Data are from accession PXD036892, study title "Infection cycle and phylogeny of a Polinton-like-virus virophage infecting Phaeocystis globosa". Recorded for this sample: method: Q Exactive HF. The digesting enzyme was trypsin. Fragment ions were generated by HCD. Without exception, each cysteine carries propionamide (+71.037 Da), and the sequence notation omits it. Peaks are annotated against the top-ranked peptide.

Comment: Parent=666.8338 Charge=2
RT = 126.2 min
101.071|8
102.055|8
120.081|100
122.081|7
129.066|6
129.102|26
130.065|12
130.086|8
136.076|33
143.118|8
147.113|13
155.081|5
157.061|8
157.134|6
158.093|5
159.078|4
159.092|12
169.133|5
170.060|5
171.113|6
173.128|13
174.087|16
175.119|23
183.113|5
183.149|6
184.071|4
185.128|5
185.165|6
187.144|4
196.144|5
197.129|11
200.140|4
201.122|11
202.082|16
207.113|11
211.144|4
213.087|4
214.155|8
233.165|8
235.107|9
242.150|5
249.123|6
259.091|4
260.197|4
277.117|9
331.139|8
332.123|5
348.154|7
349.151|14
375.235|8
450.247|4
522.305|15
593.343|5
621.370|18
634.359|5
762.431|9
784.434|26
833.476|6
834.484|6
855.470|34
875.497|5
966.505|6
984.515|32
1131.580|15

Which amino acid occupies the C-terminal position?
R, arginine.

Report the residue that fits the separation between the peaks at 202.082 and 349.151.
For a gap of 147.069, the match is phenylalanine (F), with residue mass 147.068.

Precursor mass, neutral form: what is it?
1331.653 Da. Working: subtract the proton mass 1.00728 from the m/z, then multiply by 2.

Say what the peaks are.
E immonium at 102.055, F immonium at 120.081, Y immonium at 136.076, y1-NH3 at 158.093, int. SL-CO at 173.128, a2 at 174.087, y1 at 175.119, int. SL-H2O at 183.113, b2-H2O at 184.071, int. SL at 201.122, b2 at 202.082, int. SF-CO at 207.113, int. SF at 235.107, int. FE-CO at 249.123, int. FE at 277.117, b3-H2O at 331.139, b3-NH3 at 332.123, int. FEA at 348.154, b3 at 349.151, y3 at 375.235, y4 at 522.305, y5 at 621.370, y6 at 784.434, y7 at 855.470, y8-H2O at 966.505, y8 at 984.515, y9 at 1131.580

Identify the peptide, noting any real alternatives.
NSFEAYVFSLR
Confidence in the match: 99%

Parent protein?
Molecular chaperone DnaK (PANT1444_LOCUS8561, A0A7S0EIE2, Phaeocystis antarctica), residues 101 to 111.